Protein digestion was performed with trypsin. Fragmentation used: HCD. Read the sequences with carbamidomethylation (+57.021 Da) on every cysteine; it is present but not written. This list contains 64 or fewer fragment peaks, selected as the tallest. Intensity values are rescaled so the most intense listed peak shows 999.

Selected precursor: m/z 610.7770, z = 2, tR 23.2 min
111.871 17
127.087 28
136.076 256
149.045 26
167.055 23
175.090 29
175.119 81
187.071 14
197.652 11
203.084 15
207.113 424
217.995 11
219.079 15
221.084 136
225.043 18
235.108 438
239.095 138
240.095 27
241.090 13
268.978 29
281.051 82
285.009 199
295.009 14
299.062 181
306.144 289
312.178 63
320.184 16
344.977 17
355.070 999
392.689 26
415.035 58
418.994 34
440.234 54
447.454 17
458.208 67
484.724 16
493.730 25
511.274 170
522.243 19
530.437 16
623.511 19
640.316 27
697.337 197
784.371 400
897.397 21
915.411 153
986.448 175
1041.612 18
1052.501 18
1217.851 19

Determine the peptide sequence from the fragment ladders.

Precursor: m/z 610.7770; charge: 2+; neutral mass: 1219.539 Da.

Take water plus a proton (19.018) as the start and read the y series from the C-terminus:
y1 175.119: +156.101 = R
y2 312.178: +137.059 = H
y3 440.234: +128.056 = Q
y4 511.274: +71.040 = A
y5 640.316: +129.042 = E
y6 697.337: +57.021 = G
y7 784.371: +87.034 = S
y8 915.411: +131.040 = M
y9 986.448: +71.037 = A
From the end of the y ladder to the whole peptide (MH+): 234.10 = tentatively A + Y, or F + S, or H + P, order unknown

b ions in order from the N-terminus, measured from a proton (1.007):
b2 235.108: +234.101 = tentatively A + Y, or F + S, or H + P, order unknown
b3 306.144: +71.036 = A

These steps get as far as [gap 234.101]AMSGEAQHR, leaving the gaps open.

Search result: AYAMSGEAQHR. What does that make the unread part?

234.101 = AY (calculated 234.100)
The whole peptide comes to 1219.540 Da, against 1219.539 measured.

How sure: firm
Explained peaks: 235.108 (b2) | 207.113 (a2) | 784.371 (y7) | 306.144 (b3) | 136.076 (imm(Y)) | 697.337 (y6) | 986.448 (y9) | 511.274 (y4) | 915.411 (y8) | 175.119 (y1) | 458.208 (y8²⁺) | 312.178 (y2) | 440.234 (y3) | 175.090 (internal AM-CO) | 640.316 (y5) | 392.689 (y7²⁺) | 493.730 (y9²⁺) | 897.397 (y8-H2O) | 484.724 (y9-H2O²⁺) | 219.079 (internal MS) | 203.084 (internal AM) | 187.071 (internal GE)